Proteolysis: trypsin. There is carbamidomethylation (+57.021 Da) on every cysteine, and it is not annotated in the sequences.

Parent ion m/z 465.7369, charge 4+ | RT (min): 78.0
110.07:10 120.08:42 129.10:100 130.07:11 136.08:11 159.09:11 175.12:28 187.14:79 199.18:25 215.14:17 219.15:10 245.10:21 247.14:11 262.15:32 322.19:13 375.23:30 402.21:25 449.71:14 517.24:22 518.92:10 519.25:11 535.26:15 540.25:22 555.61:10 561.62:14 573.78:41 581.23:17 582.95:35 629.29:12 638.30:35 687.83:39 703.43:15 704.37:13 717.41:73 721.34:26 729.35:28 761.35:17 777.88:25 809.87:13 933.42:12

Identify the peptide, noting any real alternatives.
LKPM(+15.99)VEGRPDWCISR (prob. 99%)

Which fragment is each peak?
y1 +R at 175.12 | y2 +S at 262.15 | y3 +I at 375.23 | y4 +C at 535.26 | y5 +W at 721.34 | y7 +PD at 933.42 | y9^2+ +GR at 573.78 | y10^2+ +E at 638.30 | y11^2+ +V at 687.83 | y12^2+ +M(+15.99) at 761.35 | y13^2+ +P at 809.87 | y13^3+ at 540.25 | y14^3+ +K at 582.95 | y10-18^2+ at 629.29 | y12-64^2+ at 729.35 | y13-64^2+ at 777.88 | W immonium at 159.09

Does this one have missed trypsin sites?
Count: 0.

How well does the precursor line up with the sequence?
From the calculated m/z, 465.7368, an error of +0.2 ppm follows.

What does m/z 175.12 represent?
That's y1 at m/z 175.12, in other words the last residue (R), charge 1+.